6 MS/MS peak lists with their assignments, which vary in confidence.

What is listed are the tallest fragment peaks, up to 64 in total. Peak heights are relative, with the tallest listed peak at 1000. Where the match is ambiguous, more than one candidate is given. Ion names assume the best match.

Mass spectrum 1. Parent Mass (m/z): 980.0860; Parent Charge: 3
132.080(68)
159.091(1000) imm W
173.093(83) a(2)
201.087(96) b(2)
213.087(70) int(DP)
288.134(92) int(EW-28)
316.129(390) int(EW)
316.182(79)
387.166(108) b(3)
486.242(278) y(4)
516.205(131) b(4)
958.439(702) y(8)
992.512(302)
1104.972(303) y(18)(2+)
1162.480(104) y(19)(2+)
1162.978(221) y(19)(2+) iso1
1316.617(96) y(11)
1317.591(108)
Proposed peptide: AEWEVDPDYC(+57.02)EEVKQ(+0.98)TPPYDSSHR
Confidence: high
Calculated monoisotopic mass: 2937.2399 Da | Bond coverage: 8 of 23 | Organism: Homo sapiens

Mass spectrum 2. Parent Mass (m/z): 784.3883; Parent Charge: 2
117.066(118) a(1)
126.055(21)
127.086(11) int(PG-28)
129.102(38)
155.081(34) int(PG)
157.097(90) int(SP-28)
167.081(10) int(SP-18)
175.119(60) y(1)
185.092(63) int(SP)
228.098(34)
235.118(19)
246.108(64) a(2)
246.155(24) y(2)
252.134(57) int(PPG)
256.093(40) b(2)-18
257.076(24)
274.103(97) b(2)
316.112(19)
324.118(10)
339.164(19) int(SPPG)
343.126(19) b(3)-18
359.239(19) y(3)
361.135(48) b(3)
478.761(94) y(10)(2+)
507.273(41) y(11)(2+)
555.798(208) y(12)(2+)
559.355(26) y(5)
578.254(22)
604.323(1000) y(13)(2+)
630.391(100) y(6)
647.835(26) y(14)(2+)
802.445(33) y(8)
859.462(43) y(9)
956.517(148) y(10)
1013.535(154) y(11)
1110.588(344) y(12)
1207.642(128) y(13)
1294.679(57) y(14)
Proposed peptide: (+57.02)-SESPPGPGGDASLLAR
Confidence: low
Other contenders: SE(+57.02)SPPGPGGDASLLAR - very low
Too few site-determining ions to place the modification firmly.

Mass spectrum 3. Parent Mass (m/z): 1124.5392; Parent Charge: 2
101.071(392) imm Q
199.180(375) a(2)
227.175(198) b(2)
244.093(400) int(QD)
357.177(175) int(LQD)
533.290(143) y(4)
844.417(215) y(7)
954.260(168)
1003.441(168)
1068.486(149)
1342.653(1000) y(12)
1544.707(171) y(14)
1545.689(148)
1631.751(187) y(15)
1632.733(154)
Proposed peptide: ILQDFSSDPSSNLSSHSLE(+57.02)K
Confidence: very low
Other contenders: ILQDFSSDPSSNLSSH(+57.02)SLEK - very low
Too few site-determining ions to place the modification firmly.

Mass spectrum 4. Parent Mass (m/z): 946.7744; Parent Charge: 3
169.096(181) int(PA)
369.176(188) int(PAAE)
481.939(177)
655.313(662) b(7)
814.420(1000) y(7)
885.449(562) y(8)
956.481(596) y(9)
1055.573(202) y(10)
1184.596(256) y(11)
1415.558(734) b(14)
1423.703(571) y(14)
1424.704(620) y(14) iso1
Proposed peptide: GARPSGEPGC(+57.02)SC(+57.02)AQPAAEVAAPGWAQ(+0.98)VR
Confidence: moderate

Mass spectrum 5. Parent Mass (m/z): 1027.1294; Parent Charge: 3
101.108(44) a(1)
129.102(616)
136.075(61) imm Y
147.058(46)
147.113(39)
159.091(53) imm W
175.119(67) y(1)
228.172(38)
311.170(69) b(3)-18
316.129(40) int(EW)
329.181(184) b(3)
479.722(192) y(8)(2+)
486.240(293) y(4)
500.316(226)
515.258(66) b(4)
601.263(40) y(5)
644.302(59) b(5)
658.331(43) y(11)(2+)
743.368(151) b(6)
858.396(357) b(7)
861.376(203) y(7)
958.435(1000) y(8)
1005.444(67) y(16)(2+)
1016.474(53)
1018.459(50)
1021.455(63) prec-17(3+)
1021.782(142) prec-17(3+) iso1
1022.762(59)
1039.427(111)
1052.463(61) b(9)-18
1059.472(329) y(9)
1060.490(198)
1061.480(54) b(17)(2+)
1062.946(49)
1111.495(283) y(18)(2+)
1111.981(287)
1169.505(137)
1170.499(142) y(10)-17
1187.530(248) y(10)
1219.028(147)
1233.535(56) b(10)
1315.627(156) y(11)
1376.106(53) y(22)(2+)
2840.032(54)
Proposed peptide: KAEWEVDPDYC(+57.02)E(+14.02)EVKQTPPYDSSHR
Confidence: low
Other contenders: KAEWEVDPDYC(+57.02)EE(+14.02)VKQTPPYDSSHR - low
Too few site-determining ions to place the modification firmly.
Organism: Homo sapiens

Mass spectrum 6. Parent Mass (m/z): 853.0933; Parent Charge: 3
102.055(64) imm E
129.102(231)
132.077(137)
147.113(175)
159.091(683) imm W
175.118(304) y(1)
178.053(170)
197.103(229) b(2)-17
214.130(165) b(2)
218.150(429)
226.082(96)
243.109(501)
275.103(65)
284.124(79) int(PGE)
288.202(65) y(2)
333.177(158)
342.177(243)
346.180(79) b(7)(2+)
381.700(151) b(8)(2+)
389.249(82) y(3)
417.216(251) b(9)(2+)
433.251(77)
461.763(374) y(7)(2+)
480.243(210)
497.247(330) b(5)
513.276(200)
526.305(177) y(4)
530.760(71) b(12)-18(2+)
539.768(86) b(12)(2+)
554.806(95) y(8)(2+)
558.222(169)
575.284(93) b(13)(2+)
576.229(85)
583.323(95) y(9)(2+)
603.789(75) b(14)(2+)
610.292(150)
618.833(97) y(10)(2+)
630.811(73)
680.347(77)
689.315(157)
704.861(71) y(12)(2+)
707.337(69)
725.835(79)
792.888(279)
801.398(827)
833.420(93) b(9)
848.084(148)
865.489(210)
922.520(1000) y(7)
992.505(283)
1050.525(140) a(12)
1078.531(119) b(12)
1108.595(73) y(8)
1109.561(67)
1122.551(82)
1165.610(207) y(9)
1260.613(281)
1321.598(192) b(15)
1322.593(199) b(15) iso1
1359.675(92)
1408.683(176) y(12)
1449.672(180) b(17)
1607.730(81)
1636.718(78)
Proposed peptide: GRPGEPPAASSAAGDAGWPNK(+57.02)HTLR
Confidence: low
Other contenders: GRPGEPPAASSAAGDAGWPNKH(+57.02)TLR - very low
Too few site-determining ions to place the modification firmly.

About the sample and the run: The sample is from Homo sapiens. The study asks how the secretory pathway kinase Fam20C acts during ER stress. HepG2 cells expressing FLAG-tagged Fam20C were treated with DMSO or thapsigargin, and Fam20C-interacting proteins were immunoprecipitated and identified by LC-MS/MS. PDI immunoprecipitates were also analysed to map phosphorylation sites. Sample details: strain: HepG2; material: cells; genotype: FLAG-tagged Fam20C overexpression; extract: anti-FLAG immunoprecipitation, in-gel digest. The sample was digested using trypsin. The fragmentation method was HCD, and the measurements were made on Q Exactive.